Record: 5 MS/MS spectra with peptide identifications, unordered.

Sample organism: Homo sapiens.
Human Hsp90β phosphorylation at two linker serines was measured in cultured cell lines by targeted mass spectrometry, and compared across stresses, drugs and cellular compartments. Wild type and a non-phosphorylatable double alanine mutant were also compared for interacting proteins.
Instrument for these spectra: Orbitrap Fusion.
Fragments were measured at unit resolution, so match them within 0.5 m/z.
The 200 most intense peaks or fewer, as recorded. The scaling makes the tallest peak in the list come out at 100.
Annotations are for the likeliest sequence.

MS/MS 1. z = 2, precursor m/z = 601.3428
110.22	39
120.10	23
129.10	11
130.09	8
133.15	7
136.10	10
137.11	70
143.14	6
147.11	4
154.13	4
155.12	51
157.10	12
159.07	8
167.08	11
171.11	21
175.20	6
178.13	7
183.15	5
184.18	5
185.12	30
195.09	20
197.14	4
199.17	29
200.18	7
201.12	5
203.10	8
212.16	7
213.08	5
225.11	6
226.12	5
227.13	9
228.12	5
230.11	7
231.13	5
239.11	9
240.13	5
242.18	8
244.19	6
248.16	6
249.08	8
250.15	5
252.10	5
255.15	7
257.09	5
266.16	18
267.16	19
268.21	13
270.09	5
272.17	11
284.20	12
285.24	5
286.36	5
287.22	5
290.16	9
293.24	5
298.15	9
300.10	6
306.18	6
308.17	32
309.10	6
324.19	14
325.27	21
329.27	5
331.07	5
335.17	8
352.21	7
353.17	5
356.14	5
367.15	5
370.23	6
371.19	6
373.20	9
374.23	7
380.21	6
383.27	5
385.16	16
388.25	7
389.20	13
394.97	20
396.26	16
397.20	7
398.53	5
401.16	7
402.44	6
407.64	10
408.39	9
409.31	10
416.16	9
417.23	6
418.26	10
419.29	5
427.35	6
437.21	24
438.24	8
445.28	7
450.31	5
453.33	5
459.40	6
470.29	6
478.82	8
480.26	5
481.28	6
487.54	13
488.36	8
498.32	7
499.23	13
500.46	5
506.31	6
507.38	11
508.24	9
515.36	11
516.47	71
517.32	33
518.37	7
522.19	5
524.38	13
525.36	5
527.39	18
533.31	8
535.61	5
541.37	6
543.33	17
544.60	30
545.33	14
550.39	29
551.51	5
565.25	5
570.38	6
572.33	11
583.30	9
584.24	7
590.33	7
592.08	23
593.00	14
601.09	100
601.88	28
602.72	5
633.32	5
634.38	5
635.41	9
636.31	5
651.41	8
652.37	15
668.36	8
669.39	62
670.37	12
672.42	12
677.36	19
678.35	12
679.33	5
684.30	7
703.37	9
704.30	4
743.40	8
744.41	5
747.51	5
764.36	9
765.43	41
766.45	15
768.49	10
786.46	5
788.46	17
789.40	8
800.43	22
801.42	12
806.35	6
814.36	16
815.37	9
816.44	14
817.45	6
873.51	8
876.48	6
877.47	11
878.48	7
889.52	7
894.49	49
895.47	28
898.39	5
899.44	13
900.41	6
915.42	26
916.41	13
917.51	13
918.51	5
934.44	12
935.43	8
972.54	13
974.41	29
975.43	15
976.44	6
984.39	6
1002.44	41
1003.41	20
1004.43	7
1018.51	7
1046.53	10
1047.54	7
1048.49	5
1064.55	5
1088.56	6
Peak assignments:
110.22 → immonium H
137.11 → y1-H2O
143.14 → a2
155.12 → y1
171.11 → b2
268.21 → y2
290.16 → b3-H2O
308.17 → b3
325.27 → y3
383.27 → y7++
396.26 → y4
437.21 → b4
438.24 → b4 M+1
516.47 → y9++
524.38 → y5
525.36 → y5 M+1
550.39 → b5
551.51 → b5 M+1
592.08 → precursor-H2O++
634.38 → y6-H2O
652.37 → y6
765.43 → y7
766.45 → y7 M+1
806.35 → b7
877.47 → b8
878.48 → b8 M+1
894.49 → y8
895.47 → y8 M+1
934.44 → b9
935.43 → b9 M+1
1088.56 → y10
Plausible peptides:
1. LGHELQQAGLK(+8), secure, 99%

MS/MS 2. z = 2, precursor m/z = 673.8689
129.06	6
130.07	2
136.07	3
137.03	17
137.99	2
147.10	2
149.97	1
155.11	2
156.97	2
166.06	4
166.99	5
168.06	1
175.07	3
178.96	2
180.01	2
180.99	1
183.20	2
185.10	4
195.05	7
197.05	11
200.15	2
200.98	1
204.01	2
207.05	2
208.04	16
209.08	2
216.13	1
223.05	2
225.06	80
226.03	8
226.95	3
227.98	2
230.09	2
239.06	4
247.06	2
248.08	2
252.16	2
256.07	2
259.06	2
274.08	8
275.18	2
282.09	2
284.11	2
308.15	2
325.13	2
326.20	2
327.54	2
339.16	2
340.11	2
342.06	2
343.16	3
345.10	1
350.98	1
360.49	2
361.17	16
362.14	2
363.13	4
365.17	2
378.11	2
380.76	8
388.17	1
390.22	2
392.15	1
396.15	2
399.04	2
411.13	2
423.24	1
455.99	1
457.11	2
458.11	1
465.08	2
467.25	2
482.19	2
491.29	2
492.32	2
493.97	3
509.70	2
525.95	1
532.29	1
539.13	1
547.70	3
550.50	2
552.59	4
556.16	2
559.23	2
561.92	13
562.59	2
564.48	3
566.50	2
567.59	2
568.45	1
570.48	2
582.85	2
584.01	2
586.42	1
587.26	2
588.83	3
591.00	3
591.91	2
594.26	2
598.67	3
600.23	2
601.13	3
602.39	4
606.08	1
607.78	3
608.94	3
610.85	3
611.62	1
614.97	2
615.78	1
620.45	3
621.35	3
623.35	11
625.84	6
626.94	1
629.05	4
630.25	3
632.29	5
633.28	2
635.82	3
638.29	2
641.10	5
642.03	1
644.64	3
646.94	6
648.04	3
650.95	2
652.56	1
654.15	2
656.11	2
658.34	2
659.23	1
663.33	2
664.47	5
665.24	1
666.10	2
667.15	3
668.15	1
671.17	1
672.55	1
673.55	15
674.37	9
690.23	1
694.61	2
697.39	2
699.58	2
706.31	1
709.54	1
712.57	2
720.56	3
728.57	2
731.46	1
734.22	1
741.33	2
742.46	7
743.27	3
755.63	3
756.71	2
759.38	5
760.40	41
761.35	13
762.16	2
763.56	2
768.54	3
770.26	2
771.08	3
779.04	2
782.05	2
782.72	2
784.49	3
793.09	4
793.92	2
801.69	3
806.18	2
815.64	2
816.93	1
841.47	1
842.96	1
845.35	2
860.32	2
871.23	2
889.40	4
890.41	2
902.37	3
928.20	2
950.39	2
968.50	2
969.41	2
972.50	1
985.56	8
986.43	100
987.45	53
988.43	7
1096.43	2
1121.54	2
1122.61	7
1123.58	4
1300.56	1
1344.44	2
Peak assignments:
185.10 → y1
197.05 → a2
207.05 → b2-H2O
208.04 → b2-NH3
225.06 → b2
339.16 → y3
343.16 → b3-H2O
361.17 → b3
362.14 → b3 M+1
380.76 → y8++
467.25 → y5
559.23 → a5
561.92 → y11++
587.26 → b5
663.33 → y7
760.40 → y8
761.35 → y8 M+1
889.40 → y9
890.41 → y9 M+1
968.50 → y10-H2O
986.43 → y10
987.45 → y10 M+1
1122.61 → y11
1123.58 → y11 M+1
Plausible peptides:
1. SHK(+8)PEPPVAGPGR(+10), secure, 99%

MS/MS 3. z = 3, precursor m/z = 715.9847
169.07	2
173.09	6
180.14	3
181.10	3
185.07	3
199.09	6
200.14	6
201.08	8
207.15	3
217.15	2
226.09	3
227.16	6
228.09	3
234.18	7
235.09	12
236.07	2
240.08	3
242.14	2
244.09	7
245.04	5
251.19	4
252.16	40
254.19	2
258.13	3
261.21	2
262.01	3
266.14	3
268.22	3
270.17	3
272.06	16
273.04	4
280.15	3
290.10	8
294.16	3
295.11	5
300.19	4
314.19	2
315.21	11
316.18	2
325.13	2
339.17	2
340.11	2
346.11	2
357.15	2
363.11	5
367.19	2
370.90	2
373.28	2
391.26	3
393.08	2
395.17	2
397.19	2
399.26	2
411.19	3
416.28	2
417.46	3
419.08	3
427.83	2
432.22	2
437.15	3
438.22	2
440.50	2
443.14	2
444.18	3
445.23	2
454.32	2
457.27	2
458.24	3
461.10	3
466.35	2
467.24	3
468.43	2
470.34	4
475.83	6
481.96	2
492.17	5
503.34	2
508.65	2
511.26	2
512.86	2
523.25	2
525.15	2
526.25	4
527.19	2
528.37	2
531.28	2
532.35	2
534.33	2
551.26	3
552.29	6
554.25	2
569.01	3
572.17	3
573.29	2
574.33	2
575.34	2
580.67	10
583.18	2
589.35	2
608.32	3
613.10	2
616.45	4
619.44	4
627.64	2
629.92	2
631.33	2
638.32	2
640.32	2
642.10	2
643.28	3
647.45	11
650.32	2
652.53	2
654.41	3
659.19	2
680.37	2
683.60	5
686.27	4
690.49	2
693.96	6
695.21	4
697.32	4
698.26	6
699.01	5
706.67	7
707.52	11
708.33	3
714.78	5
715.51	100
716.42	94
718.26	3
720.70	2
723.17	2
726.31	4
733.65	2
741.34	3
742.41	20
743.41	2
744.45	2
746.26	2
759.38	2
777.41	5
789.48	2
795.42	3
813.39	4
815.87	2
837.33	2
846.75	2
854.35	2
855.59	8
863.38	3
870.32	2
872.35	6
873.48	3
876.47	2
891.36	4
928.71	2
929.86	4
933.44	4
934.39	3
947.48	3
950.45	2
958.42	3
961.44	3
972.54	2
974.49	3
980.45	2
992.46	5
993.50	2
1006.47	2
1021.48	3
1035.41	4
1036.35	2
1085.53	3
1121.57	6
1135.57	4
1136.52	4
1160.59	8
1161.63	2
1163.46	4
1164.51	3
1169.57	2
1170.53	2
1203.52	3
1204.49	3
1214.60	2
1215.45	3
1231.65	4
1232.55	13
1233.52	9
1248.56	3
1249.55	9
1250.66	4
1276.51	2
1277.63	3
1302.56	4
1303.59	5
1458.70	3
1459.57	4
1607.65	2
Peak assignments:
234.18 → y2-H2O
235.09 → y2-NH3
252.16 → y2
272.06 → b2-H2O
290.10 → b2
367.19 → y3
437.15 → b3
552.29 → y5
680.37 → y6
693.96 → y13++
742.41 → y14++
777.41 → y7
855.59 → y16++
891.36 → y9
992.46 → y10
993.50 → y10 M+1
1121.57 → y11
1232.55 → y12-NH3
1233.52 → y12-NH3 M+1
1249.55 → y12
1250.66 → y12 M+1
Plausible peptides:
1. EC(cam)FPEPHQETGGPQGQDPK(+8), secure, 99%

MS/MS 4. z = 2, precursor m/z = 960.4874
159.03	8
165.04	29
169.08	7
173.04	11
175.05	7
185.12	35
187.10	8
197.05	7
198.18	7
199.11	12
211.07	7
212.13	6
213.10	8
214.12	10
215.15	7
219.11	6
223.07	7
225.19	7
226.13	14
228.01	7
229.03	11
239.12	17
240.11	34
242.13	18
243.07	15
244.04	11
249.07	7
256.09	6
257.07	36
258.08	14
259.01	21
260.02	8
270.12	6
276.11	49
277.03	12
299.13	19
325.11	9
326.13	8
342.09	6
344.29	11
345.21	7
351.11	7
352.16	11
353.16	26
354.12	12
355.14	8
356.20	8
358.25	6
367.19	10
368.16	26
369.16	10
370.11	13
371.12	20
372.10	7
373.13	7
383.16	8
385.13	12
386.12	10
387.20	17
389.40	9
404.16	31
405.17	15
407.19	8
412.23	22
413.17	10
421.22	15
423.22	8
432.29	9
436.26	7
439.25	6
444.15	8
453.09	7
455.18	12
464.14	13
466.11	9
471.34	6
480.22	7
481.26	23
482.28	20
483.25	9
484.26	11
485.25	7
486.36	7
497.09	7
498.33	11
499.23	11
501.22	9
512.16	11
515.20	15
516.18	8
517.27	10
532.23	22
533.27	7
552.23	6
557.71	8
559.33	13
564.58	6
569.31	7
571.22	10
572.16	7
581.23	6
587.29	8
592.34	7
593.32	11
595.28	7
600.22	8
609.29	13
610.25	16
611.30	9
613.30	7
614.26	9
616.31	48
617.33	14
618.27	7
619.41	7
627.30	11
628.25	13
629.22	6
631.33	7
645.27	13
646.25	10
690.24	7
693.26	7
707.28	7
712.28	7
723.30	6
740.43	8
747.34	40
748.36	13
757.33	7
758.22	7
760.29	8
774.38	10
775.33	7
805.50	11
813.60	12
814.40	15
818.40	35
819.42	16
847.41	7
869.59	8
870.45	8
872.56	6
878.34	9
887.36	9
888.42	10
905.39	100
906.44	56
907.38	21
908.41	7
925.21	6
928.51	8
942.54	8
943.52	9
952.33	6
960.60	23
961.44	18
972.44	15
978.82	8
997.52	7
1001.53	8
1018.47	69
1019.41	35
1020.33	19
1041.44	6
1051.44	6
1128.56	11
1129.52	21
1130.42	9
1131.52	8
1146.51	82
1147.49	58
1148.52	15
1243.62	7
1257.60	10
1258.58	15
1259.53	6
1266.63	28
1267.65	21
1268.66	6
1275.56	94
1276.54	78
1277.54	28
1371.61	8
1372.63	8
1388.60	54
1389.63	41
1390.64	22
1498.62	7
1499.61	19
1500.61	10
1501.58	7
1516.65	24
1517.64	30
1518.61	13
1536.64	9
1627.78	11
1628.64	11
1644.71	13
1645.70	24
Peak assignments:
185.12 → y1
259.01 → b2-NH3
276.11 → b2
299.13 → y2
387.20 → b3-NH3
404.16 → b3
412.23 → y3
515.20 → b4-NH3
532.23 → b4
533.27 → b4 M+1
559.33 → y4
616.31 → y5
627.30 → b5-H2O
628.25 → b5-NH3
629.22 → b5-NH3 M+1
645.27 → b5
747.34 → y6
748.36 → y6 M+1
757.33 → b6-NH3
774.38 → b6
818.40 → y7
819.42 → y7 M+1
887.36 → y8-H2O or y15++
888.42 → y8-NH3
905.39 → y8
906.44 → y8 M+1
997.52 → b8-H2O
1001.53 → y9-NH3
1018.47 → y9
1019.41 → y9 M+1
1128.56 → y10-H2O
1129.52 → y10-NH3
1130.42 → y10-NH3 M+1
1146.51 → y10
1147.49 → y10 M+1
1257.60 → y11-H2O
1258.58 → y11-NH3
1259.53 → y11-NH3 M+1
1275.56 → y11
1276.54 → y11 M+1
1371.61 → y12-NH3
1388.60 → y12
1389.63 → y12 M+1
1498.62 → y13-H2O
1516.65 → y13
1627.78 → y14-NH3
1628.64 → y14-NH3 M+1
1644.71 → y14
Plausible peptides:
1. FQQQLEQLSAMGFLNR(+10), secure, 99%

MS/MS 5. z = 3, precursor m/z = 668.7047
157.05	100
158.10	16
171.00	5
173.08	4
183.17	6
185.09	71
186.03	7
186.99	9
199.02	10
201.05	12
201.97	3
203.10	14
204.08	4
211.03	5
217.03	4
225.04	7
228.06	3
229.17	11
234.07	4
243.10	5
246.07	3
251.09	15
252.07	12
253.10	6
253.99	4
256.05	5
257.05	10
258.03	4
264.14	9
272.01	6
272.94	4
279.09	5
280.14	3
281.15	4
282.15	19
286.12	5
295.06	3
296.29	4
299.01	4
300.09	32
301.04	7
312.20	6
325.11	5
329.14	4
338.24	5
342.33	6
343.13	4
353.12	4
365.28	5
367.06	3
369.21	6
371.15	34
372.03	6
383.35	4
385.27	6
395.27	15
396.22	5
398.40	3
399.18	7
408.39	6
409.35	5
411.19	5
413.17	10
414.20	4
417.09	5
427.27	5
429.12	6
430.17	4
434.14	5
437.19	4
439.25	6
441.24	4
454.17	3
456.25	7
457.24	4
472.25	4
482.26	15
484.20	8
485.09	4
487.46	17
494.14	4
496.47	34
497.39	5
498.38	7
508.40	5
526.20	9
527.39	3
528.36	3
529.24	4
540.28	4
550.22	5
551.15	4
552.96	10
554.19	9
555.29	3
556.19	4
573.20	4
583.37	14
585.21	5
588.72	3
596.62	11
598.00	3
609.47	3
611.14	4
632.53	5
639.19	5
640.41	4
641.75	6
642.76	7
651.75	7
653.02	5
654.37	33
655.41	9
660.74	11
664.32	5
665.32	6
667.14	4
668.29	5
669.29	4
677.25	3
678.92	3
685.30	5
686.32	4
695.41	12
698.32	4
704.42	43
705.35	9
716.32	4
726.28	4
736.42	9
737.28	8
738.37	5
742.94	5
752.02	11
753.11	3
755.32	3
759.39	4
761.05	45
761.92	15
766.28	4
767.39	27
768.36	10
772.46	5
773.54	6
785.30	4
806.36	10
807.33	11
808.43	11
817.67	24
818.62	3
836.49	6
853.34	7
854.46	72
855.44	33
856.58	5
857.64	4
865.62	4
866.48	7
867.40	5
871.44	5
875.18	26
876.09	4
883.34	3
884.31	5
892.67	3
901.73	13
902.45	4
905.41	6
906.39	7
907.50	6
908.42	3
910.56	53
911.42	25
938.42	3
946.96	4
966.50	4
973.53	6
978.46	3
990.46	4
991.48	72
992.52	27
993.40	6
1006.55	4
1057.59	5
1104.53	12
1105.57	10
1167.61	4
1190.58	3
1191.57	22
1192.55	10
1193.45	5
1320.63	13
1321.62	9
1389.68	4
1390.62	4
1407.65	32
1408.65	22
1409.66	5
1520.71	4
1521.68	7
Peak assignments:
157.05 → a2
185.09 → y1 or b2
256.05 → b3
264.14 → y2-H2O
282.15 → y2
371.15 → b4
372.03 → b4 M+1
395.27 → y3
396.22 → y3 M+1
482.26 → y4
484.20 → b5
487.46 → y9-H2O++
496.47 → y9++
552.96 → y10++
583.37 → y5
596.62 → y11++
654.37 → y6
655.41 → y6 M+1
660.74 → y12++
695.41 → y13-H2O++
704.42 → y13++
752.02 → y14-H2O++
761.05 → y14++
767.39 → y7
768.36 → y7 M+1
817.67 → y15++
836.49 → y8-H2O
854.46 → y8
855.44 → y8 M+1
875.18 → y16++
910.56 → y17++ or b18++
991.48 → y9
992.52 → y9 M+1
1104.53 → y10
1105.57 → y10 M+1
1191.57 → y11
1192.55 → y11 M+1
1320.63 → y12
1321.62 → y12 M+1
1407.65 → y13
1408.65 → y13 M+1
1520.71 → y14
Plausible peptides:
1. ALADILSESLHSLATSLPR(+10), secure, 99%